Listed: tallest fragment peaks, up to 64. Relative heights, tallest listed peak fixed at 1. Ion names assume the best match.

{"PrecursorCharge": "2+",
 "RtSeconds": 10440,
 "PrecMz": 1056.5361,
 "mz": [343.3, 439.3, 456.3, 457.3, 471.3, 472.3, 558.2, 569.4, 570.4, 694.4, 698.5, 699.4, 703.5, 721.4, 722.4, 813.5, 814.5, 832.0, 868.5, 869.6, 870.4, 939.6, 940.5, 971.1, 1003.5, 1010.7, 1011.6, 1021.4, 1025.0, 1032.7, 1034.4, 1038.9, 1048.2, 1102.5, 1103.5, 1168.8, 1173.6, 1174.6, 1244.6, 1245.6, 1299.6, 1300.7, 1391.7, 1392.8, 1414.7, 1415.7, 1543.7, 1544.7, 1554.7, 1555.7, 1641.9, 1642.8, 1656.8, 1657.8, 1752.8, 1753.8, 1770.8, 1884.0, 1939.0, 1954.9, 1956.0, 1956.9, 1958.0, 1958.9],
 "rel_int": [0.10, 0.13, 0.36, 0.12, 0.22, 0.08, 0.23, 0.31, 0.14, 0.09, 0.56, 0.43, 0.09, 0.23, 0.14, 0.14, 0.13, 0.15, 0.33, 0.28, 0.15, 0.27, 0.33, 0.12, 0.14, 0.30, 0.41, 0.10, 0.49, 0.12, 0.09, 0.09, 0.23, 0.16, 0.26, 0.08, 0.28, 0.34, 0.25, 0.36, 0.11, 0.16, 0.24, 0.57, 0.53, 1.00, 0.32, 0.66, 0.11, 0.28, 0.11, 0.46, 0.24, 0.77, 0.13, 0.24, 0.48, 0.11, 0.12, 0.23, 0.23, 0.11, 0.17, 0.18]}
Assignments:
  456.3 y4
  569.4 y5 +I
  698.5 y6 +E
  813.5 y7 +D
  1102.5 y9 +C[Carbamidomethyl]E
  1173.6 y10 +A
  1244.6 y11 +A
  1391.7 y12 +F
  1554.7 y13 +Y
  1641.9 y14 +S
  343.3 b1 +[TMT6plex]-L
  471.3 b2 +Q
  558.2 b3 +S
  721.4 b4 +Y
  868.5 b5 +F
  939.6 b6 +A
  1010.7 b7 +A
  1299.6 b9 +C[Carbamidomethyl]E
  1414.7 b10 +D
  1543.7 b11 +E
  1656.8 b12 +I
  1753.8 b13 +P
  439.3 y4-NH3
  1752.8 y15-NH3
  703.5 b4-H2O
  457.3 y4 isotope
  472.3 b2 isotope
  570.4 y5 isotope
  722.4 b4 isotope
Ranked matches:
1) [TMT6plex]-LQSYFAAC[Carbamidomethyl]EDEIPAIR, probability 0.99
Molecular formula: C91[13C]4H147N22[15N]O29S; Monoisotopic mass: 2111.0560 Da; Mass error: +0.8 ppm; Matched intensity: 39%; Bond coverage: 12 of 15; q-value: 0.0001; Organism: Homo sapiens; Order not fixed by the main ion series: C8-E9, A14-R16

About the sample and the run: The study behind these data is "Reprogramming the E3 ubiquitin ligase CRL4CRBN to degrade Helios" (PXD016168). Organism(s): Homo sapiens. Sample details: run type: fraction series; strain: Jurkat; material: cells; health: T-cell acute lymphoblastic leukemia cell line; time: 4 hours; tmt channels: vehicle (DMSO) x3, ALV1 1 µM, ALV2 1 µM; fraction: 10. The peptides result from digestion with trypsin. Peptides were fragmented with CID and the spectra were recorded on Orbitrap Fusion Lumos. Fragment m/z values are accurate only to about 0.5.